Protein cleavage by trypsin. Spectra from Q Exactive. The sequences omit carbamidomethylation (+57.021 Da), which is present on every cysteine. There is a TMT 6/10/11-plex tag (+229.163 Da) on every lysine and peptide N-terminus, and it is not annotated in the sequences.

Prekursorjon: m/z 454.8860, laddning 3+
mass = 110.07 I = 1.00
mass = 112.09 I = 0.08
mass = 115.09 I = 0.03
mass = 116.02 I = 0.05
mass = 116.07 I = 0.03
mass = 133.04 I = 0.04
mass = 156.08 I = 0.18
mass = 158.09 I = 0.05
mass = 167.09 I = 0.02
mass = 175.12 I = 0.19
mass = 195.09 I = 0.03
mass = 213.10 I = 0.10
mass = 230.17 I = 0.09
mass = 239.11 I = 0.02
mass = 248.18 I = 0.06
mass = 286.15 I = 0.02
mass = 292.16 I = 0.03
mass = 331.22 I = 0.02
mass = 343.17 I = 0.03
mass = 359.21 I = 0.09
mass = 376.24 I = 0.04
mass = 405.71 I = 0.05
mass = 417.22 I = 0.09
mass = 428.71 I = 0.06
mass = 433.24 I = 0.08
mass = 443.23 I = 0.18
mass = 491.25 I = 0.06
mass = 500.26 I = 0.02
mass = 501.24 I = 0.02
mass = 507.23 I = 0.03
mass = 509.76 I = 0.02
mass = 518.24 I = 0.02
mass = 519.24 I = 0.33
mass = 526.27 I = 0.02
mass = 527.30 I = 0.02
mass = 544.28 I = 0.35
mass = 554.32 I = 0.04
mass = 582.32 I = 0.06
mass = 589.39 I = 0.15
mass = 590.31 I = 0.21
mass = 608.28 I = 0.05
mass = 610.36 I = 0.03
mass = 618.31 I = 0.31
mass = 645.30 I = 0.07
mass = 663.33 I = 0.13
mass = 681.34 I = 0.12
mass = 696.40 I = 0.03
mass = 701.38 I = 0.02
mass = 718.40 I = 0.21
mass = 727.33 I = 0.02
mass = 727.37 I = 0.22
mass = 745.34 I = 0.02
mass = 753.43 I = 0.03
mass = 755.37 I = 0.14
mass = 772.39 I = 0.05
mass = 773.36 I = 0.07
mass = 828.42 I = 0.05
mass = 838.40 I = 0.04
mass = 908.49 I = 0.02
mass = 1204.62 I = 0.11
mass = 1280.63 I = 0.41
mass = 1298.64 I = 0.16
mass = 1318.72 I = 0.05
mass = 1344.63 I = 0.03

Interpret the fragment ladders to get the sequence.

Since the precursor at m/z 454.8860 has charge 3+, its neutral mass is 1361.636 Da.

y-ion ladder, read starting at the C-terminus, from H2O plus a proton (19.018):
y1 175.12: +156.10 = R
y(n) 507.23: +332.11 = a stretch that the mass alone does not identify
y(n) 608.28: +101.05 = T
y(n) 745.34: +137.06 = H
Beyond the last y ion, up to the whole peptide (MH+): 617.30 = a stretch that the mass alone does not identify

In the b series, reading runs from the N-terminus and begins at a proton (1.007):
b1 359.21: +358.20 = E with the terminal +229.16
b2 519.24: +160.03 = C(+57.02)
b3 618.31: +99.07 = V
b4 755.37: +137.06 = H

From these steps alone: ECVHT<gap 332.11>R.

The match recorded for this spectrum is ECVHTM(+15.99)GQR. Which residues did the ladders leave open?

Gap 332.11 -> M(+15.99)GQ (332.115)
Its calculated mass is 1361.638 Da, and the precursor gives 1361.636.

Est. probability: 99%
Marked peaks: 110.07 = immonium H, 112.09 = immonium R-NH3, 133.04 = immonium C(cam), 158.09 = y1-NH3, 175.12 = y1, 230.17 = intact tag, 239.11 = int(HT), 286.15 = y2-NH3, 331.22 = a1, 343.17 = y3-NH3, 359.21 = b1, 428.71 = b5++, 443.23 = y4-CH4SO, 491.25 = a2, 507.23 = y4, 519.24 = b2, 544.28 = y5-CH4SO, 590.31 = a3, 608.28 = y5, 618.31 = b3, 681.34 = y6-CH4SO, 727.33 = y6-H2O, 727.37 = a4, 745.34 = y6, 755.37 = b4, 838.40 = b5-H2O